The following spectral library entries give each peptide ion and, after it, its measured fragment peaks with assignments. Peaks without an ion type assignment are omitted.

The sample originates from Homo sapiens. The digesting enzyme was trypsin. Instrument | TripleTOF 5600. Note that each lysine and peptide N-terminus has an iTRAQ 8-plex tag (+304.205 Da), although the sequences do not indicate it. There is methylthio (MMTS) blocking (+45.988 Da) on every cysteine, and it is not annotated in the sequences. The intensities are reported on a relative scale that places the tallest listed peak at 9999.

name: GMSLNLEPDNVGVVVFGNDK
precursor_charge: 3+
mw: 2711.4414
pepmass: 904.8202
m_z: [199.143, 213.084, 327.129, 362.229, 451.311, 465.277, 483.221, 493.272, 566.347, 580.303, 693.378, 737.403, 807.432, 867.458, 884.479, 983.546, 1032.528, 1049.564, 1064.608, 1082.630, 1238.703, 1261.636, 1375.710, 1474.745, 1531.745]
y: [859, 869, 2922, 1376, 2071, 859, 1385, 1031, 1891, 1033, 1001, 4992, 3784, 1041, 4155, 2073, 688, 9999, 344, 1719, 1213, 688, 344, 3094, 344]
assignment: ["int. VV", "int. PD", "int. PDN", "b1", "y1", "a2", "int. PDNVG", "b2", "y2", "b3", "b4", "y4", "b5", "y5-NH3", "y5", "y6", "b7-NH3", "b7", "y7-H2O", "y7", "y9", "b9", "b10", "b11", "b12"]
Assignment confidence: 99%

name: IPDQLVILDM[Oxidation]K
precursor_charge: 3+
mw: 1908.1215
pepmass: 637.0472
m_z: [244.093, 305.209, 418.294, 451.314, 598.351, 630.372, 713.380, 758.433, 808.468, 826.469, 871.513, 939.531, 970.591, 1038.632]
y: [547, 1822, 9999, 2641, 1377, 1368, 2600, 5087, 466, 1506, 3559, 822, 1780, 547]
assignment: ["int. DQ", "whole tag", "b1", "y1", "y2", "b3", "y3", "b4", "y4-H2O", "y4", "b5", "y5", "b6", "y6"]
Assignment confidence: 99%